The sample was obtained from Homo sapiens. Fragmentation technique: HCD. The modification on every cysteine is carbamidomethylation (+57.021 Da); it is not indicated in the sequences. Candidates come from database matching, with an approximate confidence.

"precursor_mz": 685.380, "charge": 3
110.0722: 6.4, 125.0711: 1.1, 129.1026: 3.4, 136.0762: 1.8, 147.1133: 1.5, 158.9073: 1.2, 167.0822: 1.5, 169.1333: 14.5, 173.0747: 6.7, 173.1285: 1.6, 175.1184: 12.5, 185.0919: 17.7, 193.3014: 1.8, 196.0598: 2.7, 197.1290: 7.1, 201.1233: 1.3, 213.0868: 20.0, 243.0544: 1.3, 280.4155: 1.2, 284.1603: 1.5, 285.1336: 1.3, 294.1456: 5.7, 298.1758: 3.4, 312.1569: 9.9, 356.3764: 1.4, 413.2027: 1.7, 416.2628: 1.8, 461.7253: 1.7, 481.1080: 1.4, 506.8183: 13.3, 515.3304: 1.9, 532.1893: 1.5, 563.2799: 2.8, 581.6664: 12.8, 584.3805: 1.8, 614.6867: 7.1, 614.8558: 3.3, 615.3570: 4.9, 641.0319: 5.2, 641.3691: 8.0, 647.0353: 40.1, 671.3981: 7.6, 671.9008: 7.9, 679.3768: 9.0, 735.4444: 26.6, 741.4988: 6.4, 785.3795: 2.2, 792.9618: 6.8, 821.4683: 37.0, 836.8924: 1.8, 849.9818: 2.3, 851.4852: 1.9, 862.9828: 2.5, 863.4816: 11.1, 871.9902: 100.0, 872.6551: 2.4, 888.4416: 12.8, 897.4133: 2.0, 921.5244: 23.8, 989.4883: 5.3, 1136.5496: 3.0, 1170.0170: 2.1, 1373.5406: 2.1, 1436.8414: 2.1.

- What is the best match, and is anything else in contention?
  DPVTGDKLTDRDIIVLQR
Conf.: 99%

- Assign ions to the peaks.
  871.99: y15++
647.04: y17+++
821.47: y14++
735.44: y12++
921.52: y16++
213.09: b2+
185.09: a2+
169.13: int PV-CO
506.82: y8++
581.67: y15+++
175.12: y1+
863.48: y15-NH3++
312.16: b3+
679.38: p-H2O+++
671.90: y11++ 13C
671.40: y11++
614.69: y16+++
197.13: int PV
792.96: y13++
741.50: y6+
294.15: b3-H2O+
615.36: y10++ 13C
298.18: int PVT
614.86: y10++
862.98: y15-H2O++
515.33: y4+
416.26: y3+
413.20: b4+
173.13: int VT-CO
284.16: a3+
201.12: int VT